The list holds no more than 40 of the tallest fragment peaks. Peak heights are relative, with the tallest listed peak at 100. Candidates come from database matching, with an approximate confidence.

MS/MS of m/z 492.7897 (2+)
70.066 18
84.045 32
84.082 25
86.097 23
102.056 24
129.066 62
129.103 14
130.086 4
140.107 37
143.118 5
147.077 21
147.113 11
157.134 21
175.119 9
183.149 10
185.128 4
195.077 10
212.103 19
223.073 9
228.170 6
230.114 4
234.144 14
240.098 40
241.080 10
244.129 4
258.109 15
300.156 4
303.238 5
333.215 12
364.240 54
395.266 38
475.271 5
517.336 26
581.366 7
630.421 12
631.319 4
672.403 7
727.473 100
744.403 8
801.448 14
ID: EQPLK(+56.03)VSK (90%)
Mods: propionylation on K5
Explained intensity: 65%
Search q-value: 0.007
Protein: Alpha-1-antiproteinase (SERPINA1, P34955)
Protein positions: 346-353
Species: Bos taurus
Residues whose order the peaks leave open: E1-Q2
What each peak is:
mz,ion
70.066,P immonium
84.045,E-18 immonium
84.082,K-17 immonium
86.097,L/I immonium
102.056,a1
129.103,y1-18
130.086,y1-17
147.113,y1
230.114,a2
234.144,y2
240.098,b2-18
241.080,b2-17
258.109,b2
333.215,y3
364.240,y6^2+
395.266,int. PLK(+56.03)
517.336,y4
581.366,int. PLK(+56.03)VS
630.421,y5
727.473,y6

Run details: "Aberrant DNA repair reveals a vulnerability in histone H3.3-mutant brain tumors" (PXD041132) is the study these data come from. The sample originates from Homo sapiens. For digestion, trypsin was used. Instrument and fragmentation method: Q Exactive HF, HCD.